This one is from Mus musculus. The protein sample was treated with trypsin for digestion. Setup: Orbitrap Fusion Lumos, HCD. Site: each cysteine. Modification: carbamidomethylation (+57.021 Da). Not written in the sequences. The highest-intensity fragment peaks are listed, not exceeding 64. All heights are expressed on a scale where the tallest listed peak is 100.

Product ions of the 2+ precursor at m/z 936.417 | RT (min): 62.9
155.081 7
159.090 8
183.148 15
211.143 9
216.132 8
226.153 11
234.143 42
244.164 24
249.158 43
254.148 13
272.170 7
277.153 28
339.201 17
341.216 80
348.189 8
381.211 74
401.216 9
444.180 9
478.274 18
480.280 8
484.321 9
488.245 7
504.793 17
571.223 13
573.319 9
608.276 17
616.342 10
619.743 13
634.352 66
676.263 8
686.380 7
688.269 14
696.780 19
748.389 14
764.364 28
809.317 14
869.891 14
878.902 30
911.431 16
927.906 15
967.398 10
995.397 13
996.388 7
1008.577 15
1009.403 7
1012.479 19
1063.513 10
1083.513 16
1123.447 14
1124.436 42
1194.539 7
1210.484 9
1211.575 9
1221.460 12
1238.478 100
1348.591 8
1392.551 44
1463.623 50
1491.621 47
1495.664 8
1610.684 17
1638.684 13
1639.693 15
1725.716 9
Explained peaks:
b9 1238.478
y3 381.211
y6 634.352
a12 1463.623
b12 1491.621
b11 1392.551
b8 1124.436
y2 234.143
y14++ 878.902
b11++ 696.780
a13 1610.684
precursor-NH3++ 927.906
b13 isotope 1639.693
b6 809.317
y7 748.389
b11-NH3++ 688.269
y14-H2O++ 869.891
b13 1638.684
internal PGV 254.148
b7 995.397
b9++ 619.743
b9-NH3 1221.460
y9 1063.513
y6-H2O 616.342
a7 967.398
b14 1725.716
b4 444.180
internal PGVF 401.216
a9 1210.484
y4 480.280
W immonium 159.090
y2-H2O 216.132
internal PGVFS 488.245
internal PG 155.081
ID: DGDRFW(+31.99)WENPGVFSK, probable, 85%
Calculated monoisotopic mass: 1870.8275 Da
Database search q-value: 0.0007
Protein match: Myeloperoxidase (Mpo, P11247)
Protein positions: 648-662
Organism: Mus musculus
Measured neutral mass: 1870.819 Da
Order not fixed by the main ion series: G2-R4, F5-W6, P10-G11